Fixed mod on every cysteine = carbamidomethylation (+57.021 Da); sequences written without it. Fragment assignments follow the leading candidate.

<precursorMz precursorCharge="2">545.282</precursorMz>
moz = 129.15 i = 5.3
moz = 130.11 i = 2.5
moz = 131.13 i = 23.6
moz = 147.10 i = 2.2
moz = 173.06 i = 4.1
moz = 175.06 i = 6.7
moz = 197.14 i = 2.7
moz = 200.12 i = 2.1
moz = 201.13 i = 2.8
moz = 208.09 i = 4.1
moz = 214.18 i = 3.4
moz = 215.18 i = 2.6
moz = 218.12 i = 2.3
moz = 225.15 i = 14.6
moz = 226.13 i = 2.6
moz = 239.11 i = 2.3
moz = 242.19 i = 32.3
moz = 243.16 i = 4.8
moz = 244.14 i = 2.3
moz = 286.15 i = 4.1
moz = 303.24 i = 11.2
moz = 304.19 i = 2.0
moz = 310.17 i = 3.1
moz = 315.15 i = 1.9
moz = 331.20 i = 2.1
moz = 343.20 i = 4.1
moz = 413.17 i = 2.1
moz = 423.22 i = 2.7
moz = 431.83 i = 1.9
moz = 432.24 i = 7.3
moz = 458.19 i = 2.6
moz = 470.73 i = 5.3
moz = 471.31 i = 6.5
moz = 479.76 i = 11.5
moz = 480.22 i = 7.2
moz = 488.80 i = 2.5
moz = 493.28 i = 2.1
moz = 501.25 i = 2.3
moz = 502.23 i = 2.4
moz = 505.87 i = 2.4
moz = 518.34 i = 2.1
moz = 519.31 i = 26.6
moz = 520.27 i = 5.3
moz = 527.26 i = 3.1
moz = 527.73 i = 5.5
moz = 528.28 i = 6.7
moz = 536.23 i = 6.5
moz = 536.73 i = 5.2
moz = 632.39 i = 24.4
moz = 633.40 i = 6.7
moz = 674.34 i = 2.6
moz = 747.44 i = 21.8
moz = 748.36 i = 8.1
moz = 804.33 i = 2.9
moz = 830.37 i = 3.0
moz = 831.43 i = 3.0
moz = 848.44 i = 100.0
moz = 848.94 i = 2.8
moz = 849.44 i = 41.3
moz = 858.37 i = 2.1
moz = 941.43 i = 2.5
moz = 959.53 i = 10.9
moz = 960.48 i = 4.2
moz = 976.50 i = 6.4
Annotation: y2 (303.24) | y3 (432.24) | y4 (519.31) | y5 (632.39) | y6 (747.44) | y7 (848.44) | y8 (976.50) | y8(2+) (488.80) | b2 (242.19) | b3 (343.20) | b4 (458.19) | y2-NH3 (286.15) | y4-H2O (501.25) | y4-NH3 (502.23) | y7-H2O (830.37) | y7-NH3 (831.43) | y8-NH3 (959.53) | y8-H2O(2+) (479.76) | b2-NH3 (225.15) | a2 (214.18) | a3 (315.15) | y4+i (520.27) | y5+i (633.40) | y6+i (748.36) | y8-NH3+i (960.48)
Possible peptides:
- LQTDLSEQR: 99%
Modifications: none
Chemical formula: C44H76N14O18
Share of listed intensity explained: 62%
Cleavages seen: 7 of 8
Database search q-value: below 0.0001
Observed mass: 1088.549 Da

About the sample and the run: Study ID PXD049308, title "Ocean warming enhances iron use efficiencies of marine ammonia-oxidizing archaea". Source species: Nitrosopumilus maritimus SCM1. Mid-exponential cells; proteins extracted by modified bead-beating method, trypsin digested; LC-MS/MS on Dionex nanoLC coupled to Thermo Orbitrap Fusion. The sample: strain: SCM1; material: whole cells; medium: trace metal clean medium with 1 mM ammonia. Digest: trypsin. The experiment used Orbitrap Fusion as its mass spectrometer. Low-resolution MS/MS; allow 0.5 m/z on fragment masses.